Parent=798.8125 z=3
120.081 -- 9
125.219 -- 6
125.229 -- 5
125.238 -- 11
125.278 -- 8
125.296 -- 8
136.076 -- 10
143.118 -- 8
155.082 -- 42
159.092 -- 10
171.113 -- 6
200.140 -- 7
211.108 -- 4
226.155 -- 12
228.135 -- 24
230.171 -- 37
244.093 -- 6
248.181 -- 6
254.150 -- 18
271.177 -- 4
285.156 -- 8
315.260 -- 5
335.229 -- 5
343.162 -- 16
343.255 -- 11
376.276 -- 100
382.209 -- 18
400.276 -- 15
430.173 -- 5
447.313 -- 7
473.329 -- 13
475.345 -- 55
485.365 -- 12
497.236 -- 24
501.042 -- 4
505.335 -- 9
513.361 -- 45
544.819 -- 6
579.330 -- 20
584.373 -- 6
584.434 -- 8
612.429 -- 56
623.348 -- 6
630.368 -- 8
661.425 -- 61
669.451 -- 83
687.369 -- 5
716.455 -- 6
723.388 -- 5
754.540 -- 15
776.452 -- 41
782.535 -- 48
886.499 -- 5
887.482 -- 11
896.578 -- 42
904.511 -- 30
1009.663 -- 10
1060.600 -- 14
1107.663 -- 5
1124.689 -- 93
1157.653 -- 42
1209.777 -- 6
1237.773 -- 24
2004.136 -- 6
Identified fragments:
m/z 376.276: y1 +K[TMT6plex]
m/z 475.345: y2 +V
m/z 661.425: y3 +W
m/z 776.452: y4 +D
m/z 904.511: y5 +Q
m/z 1060.600: y7 +GV
m/z 1157.653: y8 +P
m/z 579.330: y8^2
m/z 343.255: b1 +[TMT6plex]-L
m/z 400.276: b2 +G
m/z 513.361: b3 +L
m/z 612.429: b4 +V
m/z 669.451: b5 +G
m/z 782.535: b6 +I
m/z 896.578: b7 +N
m/z 1009.663: b8 +L
m/z 1124.689: b9 +D
m/z 1237.773: b10 +L
m/z 886.499: y5-H2O
m/z 887.482: y5-NH3
m/z 1107.663: b9-NH3
m/z 315.260: a1
m/z 485.365: a3
m/z 584.434: a4
m/z 754.540: a6
m/z 1209.777: a10
m/z 143.118: int GL-CO
m/z 155.082: int PG
m/z 171.113: int GL
m/z 200.140: int IN-CO
m/z 228.135: int IN
m/z 244.093: int QD
m/z 254.150: int PGV
m/z 285.156: int GIN
m/z 343.162: int NLD
m/z 382.209: int PGVQ
m/z 430.173: int QDW
m/z 497.236: int PGVQD
m/z 159.092: imm W
m/z 230.171: tag ion
Best candidate: [TMT6plex]-LGLVGINLDLPGVQDWVK[TMT6plex], 99%
Chemical formula: C106[13C]8H186N24[15N]2O29; Matched intensity: 86%; Backbone bonds with an ion: 16 of 17; From protein: ATP-citrate synthase (LOC115531001, A0A8C5CW44); Stretches of unproven order: G12-V13

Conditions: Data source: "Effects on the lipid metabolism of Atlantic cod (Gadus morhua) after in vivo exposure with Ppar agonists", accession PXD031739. organism=Gadus morhua. Sample details: material: liver. The sample was digested using trypsin. Instrument = Q Exactive; fragmentation = HCD.